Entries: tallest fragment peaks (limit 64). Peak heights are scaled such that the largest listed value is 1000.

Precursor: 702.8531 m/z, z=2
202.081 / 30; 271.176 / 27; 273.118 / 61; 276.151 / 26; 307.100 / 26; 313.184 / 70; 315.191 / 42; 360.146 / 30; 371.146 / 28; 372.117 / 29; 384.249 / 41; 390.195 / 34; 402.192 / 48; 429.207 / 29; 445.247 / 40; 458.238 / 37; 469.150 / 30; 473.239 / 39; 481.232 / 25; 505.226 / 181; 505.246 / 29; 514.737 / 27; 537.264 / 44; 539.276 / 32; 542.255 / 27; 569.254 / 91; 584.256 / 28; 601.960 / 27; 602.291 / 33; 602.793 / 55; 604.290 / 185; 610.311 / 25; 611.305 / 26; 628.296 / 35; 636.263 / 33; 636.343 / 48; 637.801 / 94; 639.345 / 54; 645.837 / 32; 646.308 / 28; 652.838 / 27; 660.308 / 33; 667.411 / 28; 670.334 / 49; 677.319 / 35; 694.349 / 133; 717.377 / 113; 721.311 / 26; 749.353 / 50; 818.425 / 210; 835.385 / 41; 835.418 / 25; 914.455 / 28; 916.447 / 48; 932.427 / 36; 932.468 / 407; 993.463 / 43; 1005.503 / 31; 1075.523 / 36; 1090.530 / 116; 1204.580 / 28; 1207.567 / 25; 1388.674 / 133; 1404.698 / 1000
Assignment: LSNSANTLVDGDAK (almost certain)
Elemental formula: C57H97N17O24
Theoretical neutral mass: 1403.6892 Da
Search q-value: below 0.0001
Precursor neutral mass: 1403.692 Da
Specificity: one end was not made by the enzyme
Order not shown by the fragments: S4-A5, G11-K14
Ions assigned:
| m/z | ion |
|---|---|
| 390.195 | y4 |
| 505.226 | y5 |
| 604.290 | y6 |
| 717.377 | y7 |
| 818.425 | y8 |
| 932.468 | y9 |
| 1090.530 | y11 |
| 1204.580 | y12 |
| 602.793 | y12(2+) |
| 646.308 | y13(2+) |
| 473.239 | b5 |
| 914.455 | y9-18 |
| 537.264 | y11-17(2+) |
| 637.801 | y13-17(2+) |
| 1404.698 | prec |
| 273.118 | int(NSA) |

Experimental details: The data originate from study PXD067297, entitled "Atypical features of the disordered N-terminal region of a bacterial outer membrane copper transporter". Taxon: Caulobacter vibrioides NA1000. Experimental condition: strain: NA1000; medium: PYE. Protein digestion was performed with trypsin. Measurements were performed with timsTOF Pro as the instrument.